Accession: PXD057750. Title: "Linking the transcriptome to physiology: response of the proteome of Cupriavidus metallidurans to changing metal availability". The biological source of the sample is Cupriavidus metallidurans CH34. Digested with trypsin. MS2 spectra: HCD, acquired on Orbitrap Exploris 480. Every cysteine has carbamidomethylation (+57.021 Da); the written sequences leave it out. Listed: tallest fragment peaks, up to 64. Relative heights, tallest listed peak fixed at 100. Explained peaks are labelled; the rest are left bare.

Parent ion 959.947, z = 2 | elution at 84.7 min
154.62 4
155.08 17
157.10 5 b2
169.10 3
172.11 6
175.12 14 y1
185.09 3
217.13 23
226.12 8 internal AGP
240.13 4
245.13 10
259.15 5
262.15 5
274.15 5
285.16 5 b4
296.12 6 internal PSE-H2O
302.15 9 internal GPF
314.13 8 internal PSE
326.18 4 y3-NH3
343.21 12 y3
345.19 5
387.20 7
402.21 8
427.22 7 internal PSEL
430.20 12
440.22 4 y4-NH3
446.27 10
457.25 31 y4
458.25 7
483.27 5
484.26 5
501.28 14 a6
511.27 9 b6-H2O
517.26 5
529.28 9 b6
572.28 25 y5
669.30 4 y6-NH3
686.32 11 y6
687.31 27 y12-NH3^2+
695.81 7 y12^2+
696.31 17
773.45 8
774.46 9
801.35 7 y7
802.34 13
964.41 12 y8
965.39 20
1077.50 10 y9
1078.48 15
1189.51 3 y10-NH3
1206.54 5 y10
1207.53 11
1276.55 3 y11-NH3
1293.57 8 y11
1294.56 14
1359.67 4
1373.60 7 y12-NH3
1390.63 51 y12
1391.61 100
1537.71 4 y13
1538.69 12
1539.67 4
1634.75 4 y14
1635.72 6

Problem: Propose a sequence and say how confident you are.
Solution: VGAGPFPSELYDNDNPAR
ID confidence: 99%

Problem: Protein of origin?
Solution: Adenylosuccinate synthetase (purA, Q1LLK1), residues 281 to 298.

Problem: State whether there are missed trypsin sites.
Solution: The peptide contains none.

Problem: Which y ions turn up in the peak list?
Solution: y1, y3, y4, y5, y6, y7, y8, y9, y10, y11, y12, y13 and y14.